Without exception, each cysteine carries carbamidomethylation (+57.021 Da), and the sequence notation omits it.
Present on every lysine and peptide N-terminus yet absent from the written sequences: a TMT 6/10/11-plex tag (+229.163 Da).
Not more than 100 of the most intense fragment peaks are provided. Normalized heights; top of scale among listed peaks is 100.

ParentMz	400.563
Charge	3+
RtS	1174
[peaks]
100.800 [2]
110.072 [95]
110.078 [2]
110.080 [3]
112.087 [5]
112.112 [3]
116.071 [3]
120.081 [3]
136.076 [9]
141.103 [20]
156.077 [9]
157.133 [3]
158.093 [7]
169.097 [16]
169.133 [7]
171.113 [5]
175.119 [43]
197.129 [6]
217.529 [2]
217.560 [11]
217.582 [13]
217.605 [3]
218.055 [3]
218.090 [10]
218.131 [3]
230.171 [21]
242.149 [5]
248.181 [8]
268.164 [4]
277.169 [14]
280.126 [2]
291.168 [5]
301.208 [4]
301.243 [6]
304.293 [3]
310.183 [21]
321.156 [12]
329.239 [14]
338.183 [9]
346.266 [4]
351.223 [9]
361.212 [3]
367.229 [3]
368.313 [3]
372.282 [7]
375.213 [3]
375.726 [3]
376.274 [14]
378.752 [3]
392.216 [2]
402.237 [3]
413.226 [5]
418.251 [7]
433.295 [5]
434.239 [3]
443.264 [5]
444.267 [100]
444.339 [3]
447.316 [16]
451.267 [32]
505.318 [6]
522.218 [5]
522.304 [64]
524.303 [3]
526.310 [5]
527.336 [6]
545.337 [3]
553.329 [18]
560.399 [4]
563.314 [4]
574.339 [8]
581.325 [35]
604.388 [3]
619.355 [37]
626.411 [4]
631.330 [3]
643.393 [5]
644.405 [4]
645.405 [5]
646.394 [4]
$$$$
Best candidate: VDHPALYR
Conf.: very strong, 99%
Mods: only the fixed ones; Calculated monoisotopic mass: 1198.6661 Da; Matched intensity: 66%; Species: Rattus norvegicus
What each peak is:
ion	m/z
immonium H	110.072
immonium R-NH3	112.087
immonium Y	136.076
internal PA-CO	141.103
y1-NH3	158.093
internal PA	169.097
y1	175.119
whole tag	230.171
b3^2	291.168
a1	301.243
y5^2	310.183
y2-NH3	321.156
b1	329.239
y2	338.183
b5^2	375.213
y3-NH3	434.239
b2	444.267
y3	451.267
y4	522.304
a3	553.329
b3-H2O	563.314
b3	581.325
y5	619.355

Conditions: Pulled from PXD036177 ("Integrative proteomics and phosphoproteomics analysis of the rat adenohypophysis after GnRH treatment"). The biological source of the sample is Rattus norvegicus. The study asks how gonadotropin-releasing hormone (GnRH) stimulation changes protein abundance and protein phosphorylation in the rat adenohypophysis, in relation to FSH synthesis and secretion. Male rats received a GnRH analog (gonadorelin) or served as negative controls, three pooled replicates per group. Samples were TMT-labelled, combined, fractionated by high-pH HPLC and analysed for the proteome and an IMAC-enriched phosphoproteome. Conditions of this sample: material: adenohypophysis; multiplexed conditions: negative control and GnRH (gonadorelin) treated. The digesting enzyme was trypsin. Peptides were fragmented with HCD and the spectra were recorded on Q Exactive HF.